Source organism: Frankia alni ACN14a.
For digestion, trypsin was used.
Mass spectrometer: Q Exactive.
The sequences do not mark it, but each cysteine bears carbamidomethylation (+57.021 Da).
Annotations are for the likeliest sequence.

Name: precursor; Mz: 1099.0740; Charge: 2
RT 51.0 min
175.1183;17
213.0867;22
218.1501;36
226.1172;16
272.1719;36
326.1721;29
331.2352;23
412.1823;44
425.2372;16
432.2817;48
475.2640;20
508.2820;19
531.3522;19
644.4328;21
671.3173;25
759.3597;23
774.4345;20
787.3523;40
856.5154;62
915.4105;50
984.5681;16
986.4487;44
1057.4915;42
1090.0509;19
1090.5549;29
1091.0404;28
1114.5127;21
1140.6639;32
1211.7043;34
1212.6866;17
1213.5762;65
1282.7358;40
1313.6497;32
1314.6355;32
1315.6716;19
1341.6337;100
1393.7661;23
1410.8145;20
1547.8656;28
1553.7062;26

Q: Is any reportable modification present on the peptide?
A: No.

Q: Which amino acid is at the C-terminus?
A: K, lysine.

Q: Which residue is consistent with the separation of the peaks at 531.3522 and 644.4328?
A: The gap comes to 113.0806. The residue that fits is leucine or isoleucine (L/I), residue mass 113.0841.

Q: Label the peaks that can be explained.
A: 213.0867: internal PD | 218.1501: y2 | 226.1172: internal QP | 326.1721: internal PDI | 331.2352: y3 | 425.2372: internal PDIV | 432.2817: y4 | 531.3522: y5 | 644.4328: y6 | 671.3173: b13++ | 759.3597: a7 | 774.4345: y15++ | 787.3523: b7 | 856.5154: y8 | 915.4105: b8 | 984.5681: y9 | 986.4487: b9 | 1057.4915: b10 | 1090.0509: parent-H2O++ | 1090.5549: parent-NH3++ | 1114.5127: b11 | 1140.6639: y11 | 1211.7043: y12 | 1213.5762: b12 | 1282.7358: y13 | 1341.6337: b13 | 1393.7661: y14-NH3 | 1410.8145: y14 | 1547.8656: y15 | 1553.7062: b15

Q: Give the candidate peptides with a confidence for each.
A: TGSWFAHQAAGVQPDIVTLAK
Estimated probability: 99%

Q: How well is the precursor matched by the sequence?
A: Theoretical m/z 1099.0737; mass error +0.3 ppm.

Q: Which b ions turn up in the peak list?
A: b7, b8, b9, b10, b11, b12, b13 and b15.

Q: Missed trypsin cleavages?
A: No site was missed.